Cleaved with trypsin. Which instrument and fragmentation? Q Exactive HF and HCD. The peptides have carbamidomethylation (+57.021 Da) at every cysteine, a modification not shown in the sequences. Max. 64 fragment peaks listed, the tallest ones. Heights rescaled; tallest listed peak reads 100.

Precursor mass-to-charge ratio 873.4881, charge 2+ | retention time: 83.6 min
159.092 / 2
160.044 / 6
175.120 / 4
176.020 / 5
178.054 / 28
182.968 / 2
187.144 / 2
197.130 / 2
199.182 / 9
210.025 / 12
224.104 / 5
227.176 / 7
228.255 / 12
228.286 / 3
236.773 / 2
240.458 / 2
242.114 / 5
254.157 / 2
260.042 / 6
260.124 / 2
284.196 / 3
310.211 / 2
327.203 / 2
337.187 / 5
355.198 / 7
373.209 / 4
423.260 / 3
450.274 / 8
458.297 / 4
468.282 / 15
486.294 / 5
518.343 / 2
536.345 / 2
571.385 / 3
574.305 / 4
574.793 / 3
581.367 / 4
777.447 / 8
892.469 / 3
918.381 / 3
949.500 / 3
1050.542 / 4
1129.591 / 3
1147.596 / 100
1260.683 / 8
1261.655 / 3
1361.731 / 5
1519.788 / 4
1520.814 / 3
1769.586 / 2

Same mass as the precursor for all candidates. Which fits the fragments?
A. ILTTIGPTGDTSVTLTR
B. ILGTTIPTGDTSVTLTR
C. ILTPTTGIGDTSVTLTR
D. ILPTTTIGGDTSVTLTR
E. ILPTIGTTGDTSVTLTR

The answer is B, ILGTTIPTGDTSVTLTR.

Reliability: 99%
Fragment annotation: y1 175.120; a2 199.182; b2 227.176; internal GTT-H2O 242.114; internal GTT 260.124; b3 284.196; internal LGTT 373.209; a5 458.297; b5-H2O 468.282; b5 486.294; y11++ 574.305; b6-H2O 581.367; y7 777.447; y8 892.469; y9 949.500; y10 1050.542; y11-H2O 1129.591; y11 1147.596; y12 1260.683; y13 1361.731; y15 1519.788